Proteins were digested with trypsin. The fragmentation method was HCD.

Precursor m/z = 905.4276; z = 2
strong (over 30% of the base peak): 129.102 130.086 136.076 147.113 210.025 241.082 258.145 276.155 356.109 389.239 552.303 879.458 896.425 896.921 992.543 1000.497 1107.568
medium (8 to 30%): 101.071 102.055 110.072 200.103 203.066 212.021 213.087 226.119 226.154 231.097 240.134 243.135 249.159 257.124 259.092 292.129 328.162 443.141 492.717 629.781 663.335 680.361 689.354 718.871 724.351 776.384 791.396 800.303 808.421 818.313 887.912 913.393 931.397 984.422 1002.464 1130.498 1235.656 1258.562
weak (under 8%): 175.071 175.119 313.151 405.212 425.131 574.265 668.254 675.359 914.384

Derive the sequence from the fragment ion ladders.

The neutral mass of the precursor (m/z 905.4276, 2+) is 1808.841 Da.

The y series goes from the C-terminus, and its starting value is water plus a proton (19.018):
y1 147.113: +128.095 = K
y2 276.155: +129.042 = E
y3 389.239: +113.084 = L/I
y4 552.303: +163.064 = Y
y5 680.361: +128.058 = Q
y6 808.421: +128.060 = Q
y7 879.458: +71.037 = A
y8 992.543: +113.085 = L/I
y9 1107.568: +115.025 = D
y10 1235.656: +128.088 = K
Step from the last y ion to MH+: 574.19 = unidentified residues

b ladder from the N-terminus, baseline proton = 1.007:
b2 259.092: +258.085 = tentatively E + E
b? 818.313: +559.221 = unidentified residues
b? 931.397: +113.084 = L/I
b? 1130.498: +199.101 = a gap consistent with A + Q
b? 1258.562: +128.064 = Q

Given the precursor mass, the b ion at 259.092 and the y ion at 1235.656 break bonds that are 316.11 apart: unidentified residues

These singly charged ions give only part of the sequence: [258.085][316.11]KDLAQQYLEK. L = Leu or Ile.

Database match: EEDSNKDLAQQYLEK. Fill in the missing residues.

258.085: EE, 258.085 by calculation
316.11: DSN, 316.102 by calculation
Whole peptide: calculated 1808.843 Da, measured 1808.841.

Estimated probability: 99%
Assignments: y1 at 147.113, y2 at 276.155, y3 at 389.239, y4 at 552.303, y5 at 680.361, y6 at 808.421, y7 at 879.458, y8 at 992.543, y9 at 1107.568, y10 at 1235.656, y11(2+) at 675.359, y12(2+) at 718.871, y13(2+) at 776.384, b2 at 259.092, b7 at 818.313, b8 at 931.397, b10 at 1130.498, b11 at 1258.562, b11(2+) at 629.781, y1-H2O at 129.102, y1-NH3 at 130.086, y2-H2O at 258.145, y5-NH3 at 663.335, y6-NH3 at 791.396, b2-H2O at 241.082, b3-H2O at 356.109, b4-H2O at 443.141, b7-H2O at 800.303, b8-H2O at 913.393, b8-NH3 at 914.384, b9-H2O at 984.422, b9-H2O(2+) at 492.717, a1 at 102.055, a2 at 231.097, prec-H2O(2+) at 896.425, prec-NH3(2+) at 896.921, internal DS-CO at 175.071, internal AQ at 200.103, internal DS at 203.066, internal LE at 243.135, internal QQ at 257.124, internal QY at 292.129, internal AQQ at 328.162, internal QYL at 405.212, imm. Q at 101.071, imm. Y at 136.076